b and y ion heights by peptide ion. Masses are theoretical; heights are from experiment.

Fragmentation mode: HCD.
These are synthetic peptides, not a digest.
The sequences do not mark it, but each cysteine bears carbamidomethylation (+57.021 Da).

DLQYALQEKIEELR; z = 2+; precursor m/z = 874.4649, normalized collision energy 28
"229.118","50" = b2
"288.203","75" = y2
"357.177","100" = b3
"520.240","50" = b4
"546.288","50" = y4
"591.277","75" = b5
"614.848","25" = y10++
"659.372","50" = y5
"696.380","100" = y11++
"704.361","25" = b6
"760.409","100" = y12++
"787.467","50" = y6
"816.951","75" = y13++
"916.510","75" = y7
"1044.568","100" = y8
"1157.652","100" = y9
"1228.690","100" = y10
"1391.753","75" = y11

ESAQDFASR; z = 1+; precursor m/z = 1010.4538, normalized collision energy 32
"175.119","22" = y1
"262.151","4" = y2
"333.188","3" = y3
"480.257","100" = y4
"531.205","9" = b5
"595.283","4" = y5
"678.273","6" = b6
"723.342","3" = y6
"749.310","4" = b7
"794.379","3" = y7
"881.411","23" = y8

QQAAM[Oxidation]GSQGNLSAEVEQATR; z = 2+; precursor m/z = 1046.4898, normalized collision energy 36
"175.119","21" = y1
"257.124","25" = b2
"276.167","16" = y2
"328.162","16" = b3
"347.204","24" = y3
"399.199","9" = b4
"475.262","48" = y4
"546.234","2" = b5
"604.305","45" = y5
"703.373","48" = y6
"832.416","35" = y7
"903.453","46" = y8
"990.485","100" = y9
"1103.569","44" = y10
"1217.612","26" = y11
"1274.634","81" = y12
"1402.692","28" = y13
"1489.724","20" = y14
"1546.746","47" = y15
"1693.781","2" = y16

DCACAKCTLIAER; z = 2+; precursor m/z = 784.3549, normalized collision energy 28
"175.119","20" = y1
"276.065","20" = b2
"304.162","6" = y2
"347.102","23" = b3
"375.199","26" = y3
"488.283","12" = y4
"495.774","3" = y8++
"507.133","13" = b4
"531.292","3" = y9++
"540.717","1" = b9++
"578.170","11" = b5
"601.367","7" = y5
"611.308","30" = y10++
"646.826","39" = y11++
"702.414","18" = y6
"706.265","3" = b6
"726.841","100" = y12++
"862.445","62" = y7
"866.295","7" = b7
"967.343","3" = b8
"990.540","39" = y8
"1061.577","36" = y9
"1080.427","6" = b9
"1193.511","8" = b10
"1221.608","24" = y10
"1264.548","3" = b11
"1292.645","12" = y11
"1393.591","4" = b12

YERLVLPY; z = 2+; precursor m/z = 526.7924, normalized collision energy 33
"182.081","5" = y1
"279.134","100" = y2
"392.218","3" = y3
"436.255","1" = b7++
"449.214","5" = b3
"562.298","6" = b4
"661.367","31" = b5
"760.472","2" = y6
"774.451","90" = b6

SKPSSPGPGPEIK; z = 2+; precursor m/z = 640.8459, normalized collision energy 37
"147.113","11" = y1
"216.134","26" = b2
"260.197","11" = y2
"320.687","4" = y6++
"397.724","11" = y8++
"441.240","8" = y9++
"486.292","11" = y4
"533.282","19" = y11++
"543.314","3" = y5
"597.330","3" = y12++
"640.366","45" = y6
"697.388","23" = y7
"794.441","100" = y8
"881.473","32" = y9
"968.505","31" = y10
"1021.495","3" = b11
"1065.557","75" = y11

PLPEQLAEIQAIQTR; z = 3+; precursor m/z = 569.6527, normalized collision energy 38
"175.119","59" = y1
"211.144","27" = b2
"276.167","17" = y2
"404.225","36" = y3
"437.239","10" = b4
"517.309","47" = y4
"565.298","43" = b5
"588.346","100" = y5
"678.382","31" = b6
"700.381","8" = y12++
"716.405","83" = y6
"749.419","23" = b7
"829.489","21" = y7
"878.462","35" = b8
"958.532","22" = y8
"1029.569","11" = y9
"1142.653","5" = y10